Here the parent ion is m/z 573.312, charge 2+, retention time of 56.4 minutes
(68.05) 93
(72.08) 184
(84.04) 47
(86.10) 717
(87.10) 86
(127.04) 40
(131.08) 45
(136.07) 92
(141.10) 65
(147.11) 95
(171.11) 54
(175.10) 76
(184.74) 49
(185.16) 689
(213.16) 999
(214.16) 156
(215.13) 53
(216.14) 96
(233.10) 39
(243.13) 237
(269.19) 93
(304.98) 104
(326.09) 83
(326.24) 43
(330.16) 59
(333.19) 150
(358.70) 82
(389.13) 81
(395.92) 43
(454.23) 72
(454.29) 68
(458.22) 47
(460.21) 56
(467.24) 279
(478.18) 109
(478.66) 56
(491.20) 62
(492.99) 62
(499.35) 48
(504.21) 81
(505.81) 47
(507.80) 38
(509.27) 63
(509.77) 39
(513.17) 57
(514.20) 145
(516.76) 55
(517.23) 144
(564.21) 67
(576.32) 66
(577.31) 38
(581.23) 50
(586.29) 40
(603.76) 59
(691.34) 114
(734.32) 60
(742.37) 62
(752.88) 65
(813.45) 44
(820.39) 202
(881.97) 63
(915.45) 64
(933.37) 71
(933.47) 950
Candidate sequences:
#1 LVLEDGSVWK (99%)
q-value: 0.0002
Precursor neutral mass: 1144.609 Da
Residues the ladder does not order: L1-V2, G6-V8
Peaks accounted for:
(68.05) 93 = unassigned
(72.08) 184 = imm V
(84.04) 47 = imm E-H2O
(86.10) 717 = imm L/I
(87.10) 86 = unassigned
(127.04) 40 = unassigned
(131.08) 45 = unassigned
(136.07) 92 = unassigned
(141.10) 65 = unassigned
(147.11) 95 = y1
(171.11) 54 = unassigned
(175.10) 76 = unassigned
(184.74) 49 = unassigned
(185.16) 689 = a2
(213.16) 999 = b2
(214.16) 156 = unassigned
(215.13) 53 = unassigned
(216.14) 96 = unassigned
(233.10) 39 = unassigned
(243.13) 237 = unassigned
(269.19) 93 = unassigned
(304.98) 104 = unassigned
(326.09) 83 = unassigned
(326.24) 43 = b3
(330.16) 59 = unassigned
(333.19) 150 = y2
(358.70) 82 = unassigned
(389.13) 81 = unassigned
(395.92) 43 = unassigned
(454.23) 72 = unassigned
(454.29) 68 = unassigned
(458.22) 47 = unassigned
(460.21) 56 = unassigned
(467.24) 279 = y8²⁺
(478.18) 109 = unassigned
(478.66) 56 = unassigned
(491.20) 62 = unassigned
(492.99) 62 = unassigned
(499.35) 48 = unassigned
(504.21) 81 = unassigned
(505.81) 47 = unassigned
(507.80) 38 = unassigned
(509.27) 63 = unassigned
(509.77) 39 = unassigned
(513.17) 57 = unassigned
(514.20) 145 = unassigned
(516.76) 55 = unassigned
(517.23) 144 = unassigned
(564.21) 67 = unassigned
(576.32) 66 = y5
(577.31) 38 = unassigned
(581.23) 50 = unassigned
(586.29) 40 = unassigned
(603.76) 59 = unassigned
(691.34) 114 = y6
(734.32) 60 = unassigned
(742.37) 62 = unassigned
(752.88) 65 = unassigned
(813.45) 44 = b8
(820.39) 202 = y7
(881.97) 63 = unassigned
(915.45) 64 = y8-H2O
(933.37) 71 = unassigned
(933.47) 950 = y8

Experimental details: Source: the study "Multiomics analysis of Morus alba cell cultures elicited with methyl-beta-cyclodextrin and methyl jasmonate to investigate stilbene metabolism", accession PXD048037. The origin of the sample is Morus alba. Sample details: material: suspension culture cells; extract: total protein, phenol extraction, tryptic digest; time: 72 h. Protease used: trypsin. The instrument in this experiment was 6550 iFunnel Q-TOF LC/MS; ions were fragmented by CID.